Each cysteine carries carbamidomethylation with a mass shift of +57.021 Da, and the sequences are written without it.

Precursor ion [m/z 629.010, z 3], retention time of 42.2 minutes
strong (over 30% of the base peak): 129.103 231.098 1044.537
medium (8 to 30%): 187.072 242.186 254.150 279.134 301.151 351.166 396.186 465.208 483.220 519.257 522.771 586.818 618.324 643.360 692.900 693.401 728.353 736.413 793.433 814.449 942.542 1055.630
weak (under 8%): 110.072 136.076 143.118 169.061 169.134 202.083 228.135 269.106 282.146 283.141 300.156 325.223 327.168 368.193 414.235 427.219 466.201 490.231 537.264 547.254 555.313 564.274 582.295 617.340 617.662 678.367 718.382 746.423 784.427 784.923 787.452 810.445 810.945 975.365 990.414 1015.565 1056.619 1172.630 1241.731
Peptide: EGLNSVIKPTQYKPVPD, 0.99
Modified residues: none | Monoisotopic mass: 1883.9993 Da | Backbone bonds with an ion: 11 of 16 | Protein: Tropomodulin-1 (TMOD1, P28289) | Position in protein: 159-175 | Species: Homo sapiens | Order not fixed by the main ion series: E1-G2, P9-Q11, P14-V15, P16-D17
Matched peaks: 136.076 -> Y immonium | 169.061 -> b2-H2O | 187.072 -> b2 | 202.083 -> int. NS | 228.135 -> int. LN | 231.098 -> y2 | 242.186 -> int. IK | 282.146 -> b3-H2O | 283.141 -> int. NSV-H2O | 300.156 -> b3 | 301.151 -> int. NSV | 325.223 -> int. KPV | 327.168 -> int. PTQ | 396.186 -> b4-H2O | 414.235 -> int. LNSV | 427.219 -> y4 | 483.220 -> b5-H2O | 490.231 -> int. PTQY | 522.771 -> y9 2+ | 555.313 -> y5 | 582.295 -> b6-H2O | 586.818 -> y10 2+ | 618.324 -> int. PTQYK | 643.360 -> y11 2+ | 692.900 -> y12 2+ | 693.401 -> y12 2+ 13C | 718.382 -> y6 | 736.413 -> y13 2+ | 784.427 -> y14-H2O 2+ | 784.923 -> y14-NH3 2+ | 793.433 -> y14 2+ | 1044.537 -> y9 | 1172.630 -> y10

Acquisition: The sample analysed here came from Homo sapiens. Tandem mass spectra were obtained by HCD.